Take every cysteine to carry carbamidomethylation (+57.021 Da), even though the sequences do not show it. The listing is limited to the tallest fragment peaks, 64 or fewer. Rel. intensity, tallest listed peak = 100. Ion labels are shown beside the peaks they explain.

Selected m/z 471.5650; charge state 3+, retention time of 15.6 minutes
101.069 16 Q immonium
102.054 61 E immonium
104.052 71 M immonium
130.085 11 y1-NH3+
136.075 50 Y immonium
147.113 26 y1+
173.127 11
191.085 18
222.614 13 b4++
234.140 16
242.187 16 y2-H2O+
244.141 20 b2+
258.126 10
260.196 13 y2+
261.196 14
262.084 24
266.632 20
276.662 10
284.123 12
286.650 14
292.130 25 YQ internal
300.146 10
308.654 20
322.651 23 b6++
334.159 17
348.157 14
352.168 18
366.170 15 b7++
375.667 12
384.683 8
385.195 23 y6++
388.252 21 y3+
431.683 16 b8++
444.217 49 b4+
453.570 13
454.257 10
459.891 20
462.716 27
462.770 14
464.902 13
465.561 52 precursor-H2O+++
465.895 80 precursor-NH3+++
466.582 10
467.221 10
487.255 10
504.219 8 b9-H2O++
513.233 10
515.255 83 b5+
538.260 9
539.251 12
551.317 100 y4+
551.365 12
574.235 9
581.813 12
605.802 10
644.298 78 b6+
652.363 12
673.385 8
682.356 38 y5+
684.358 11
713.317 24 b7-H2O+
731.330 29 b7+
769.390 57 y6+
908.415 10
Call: SRAEAESMYQIK
Conf.: high, 99%
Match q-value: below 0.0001; From protein: Keratin, type II cytoskeletal 8 (KRT8, P05787); Residues: 274-285; Residues the ladder does not order: S1-R2, A3-E4

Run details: The sample derives from Homo sapiens. Experimental condition: strain: HepaRG; material: differentiated HepaRG cells. Proteins were cut into peptides with trypsin. Mass spectrometer: 6550 iFunnel Q-TOF LC/MS.